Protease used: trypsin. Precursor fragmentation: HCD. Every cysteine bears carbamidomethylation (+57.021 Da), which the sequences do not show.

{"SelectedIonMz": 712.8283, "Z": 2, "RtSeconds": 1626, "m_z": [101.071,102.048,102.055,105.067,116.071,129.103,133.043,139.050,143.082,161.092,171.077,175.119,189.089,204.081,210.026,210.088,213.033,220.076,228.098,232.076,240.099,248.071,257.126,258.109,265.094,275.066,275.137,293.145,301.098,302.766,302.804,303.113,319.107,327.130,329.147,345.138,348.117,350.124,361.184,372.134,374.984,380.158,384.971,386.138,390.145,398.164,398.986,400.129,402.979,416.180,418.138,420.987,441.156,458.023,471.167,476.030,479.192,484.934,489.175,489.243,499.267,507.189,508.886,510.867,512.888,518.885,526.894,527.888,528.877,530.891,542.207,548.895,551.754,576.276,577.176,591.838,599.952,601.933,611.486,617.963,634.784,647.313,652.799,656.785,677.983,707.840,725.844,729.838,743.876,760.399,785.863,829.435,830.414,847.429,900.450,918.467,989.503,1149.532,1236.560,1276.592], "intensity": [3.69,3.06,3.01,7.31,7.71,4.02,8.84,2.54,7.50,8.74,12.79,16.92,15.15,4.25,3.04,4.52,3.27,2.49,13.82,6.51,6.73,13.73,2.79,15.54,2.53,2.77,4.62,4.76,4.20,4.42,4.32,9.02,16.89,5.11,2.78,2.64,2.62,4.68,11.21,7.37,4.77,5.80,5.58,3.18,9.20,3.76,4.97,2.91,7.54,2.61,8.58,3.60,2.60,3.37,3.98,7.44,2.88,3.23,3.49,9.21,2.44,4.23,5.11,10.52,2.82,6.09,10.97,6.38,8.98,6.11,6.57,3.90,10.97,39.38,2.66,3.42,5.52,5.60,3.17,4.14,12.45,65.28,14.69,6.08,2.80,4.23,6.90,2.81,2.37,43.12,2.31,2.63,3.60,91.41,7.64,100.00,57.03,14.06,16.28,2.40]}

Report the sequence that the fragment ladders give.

Converting the precursor at m/z 712.8283 (2+) to neutral mass gives 1423.642 Da.

y ladder (C-terminus first), start = water + proton (19.018):
y1 175.119: +156.101 = R
y ion 361.184: +186.065 = a gap that fits W, or A + D, or E + G (order open)
y ion 489.243: +128.059 = Q
y ion 576.276: +87.033 = S
y ion 647.313: +71.037 = A
y ion 760.399: +113.086 = L/I
y ion 847.429: +87.030 = S
y ion 918.467: +71.038 = A
y ion 989.503: +71.036 = A
y ion 1149.532: +160.029 = C(+57.02)
y ion 1236.560: +87.028 = S
The gap from the last y ion to the whole peptide (MH+) is 188.09, which corresponds to a gap that fits S + T (order open)

b ions: N-terminus first, starting mass one proton (1.007):
b2 189.089: +188.082 = a gap that fits G + M, or S + T (order open)
b ion 507.189: +318.100 = a gap, not read here

Together the steps give <gap 188.082>SCAASLASQ<gap 186.065>R, with each open stretch written as its mass. I and L are not distinguished.

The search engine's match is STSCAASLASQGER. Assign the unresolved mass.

Gap 188.082 -> ST (188.080)
Gap 186.065 -> GE (186.064)
The whole peptide comes to 1423.636 Da, against 1423.642 measured.

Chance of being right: 99%
Peaks accounted for:
175.12  y1
361.18  y3
489.24  y4
576.28  y5
647.31  y6
760.40  y7
847.43  y8
918.47  y9
989.50  y10
1149.53  y11
1236.56  y12
189.09  b2
507.19  b5
900.45  y9-H2O
171.08  b2-H2O
258.11  b3-H2O
418.14  b4-H2O
489.18  b5-H2O
161.09  a2
479.19  a5
143.08  int. AA
204.08  int. CA-CO
220.08  int. SC-CO
232.08  int. CA
248.07  int. SC
301.10  int. SCA-H2O
303.11  int. CAA
319.11  int. SCA
390.15  int. SCAA
101.07  immonium Q
102.06  immonium E
133.04  immonium C(cam)